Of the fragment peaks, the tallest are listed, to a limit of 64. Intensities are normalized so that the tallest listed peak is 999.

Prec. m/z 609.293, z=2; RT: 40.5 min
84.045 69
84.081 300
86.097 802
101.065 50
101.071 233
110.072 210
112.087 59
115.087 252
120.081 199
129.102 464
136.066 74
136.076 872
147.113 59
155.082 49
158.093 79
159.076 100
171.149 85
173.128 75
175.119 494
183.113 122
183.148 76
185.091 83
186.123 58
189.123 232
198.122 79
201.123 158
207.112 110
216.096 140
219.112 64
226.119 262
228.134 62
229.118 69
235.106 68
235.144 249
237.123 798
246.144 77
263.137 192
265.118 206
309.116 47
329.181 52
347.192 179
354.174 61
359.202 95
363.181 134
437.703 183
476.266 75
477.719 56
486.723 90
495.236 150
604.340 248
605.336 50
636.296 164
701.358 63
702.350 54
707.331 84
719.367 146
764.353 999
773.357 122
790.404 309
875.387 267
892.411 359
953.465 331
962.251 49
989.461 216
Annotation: y1 +R (175.12); y3 +GM (363.18); y4 +I (476.27); y5 +C(+57.02) (636.30); y6 +A (707.33); y6++ (354.17); y7 +G (764.35); y8 +Q (892.41); y9 +P (989.46); y9++ (495.24); b2 +ID (229.12); y1-NH3 (158.09); y8-NH3 (875.39); y9-NH3++ (486.72); a2 (201.12); immonium Q-NH3 (84.05); immonium L/I (86.10); immonium Q (101.07); immonium R-NH3 (112.09)
First choice: IDPQGAC(+57.02)IGMR, high, 99%
Modified residues: carbamidomethylation on C7 | Chemical formula: C49H84N16O16S2 | Monoisotopic mass: 1216.5693 Da | Neutral mass: 1216.571 Da

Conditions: Peptides were produced with trypsin as the protease. Acquisition: HCD on Q Exactive.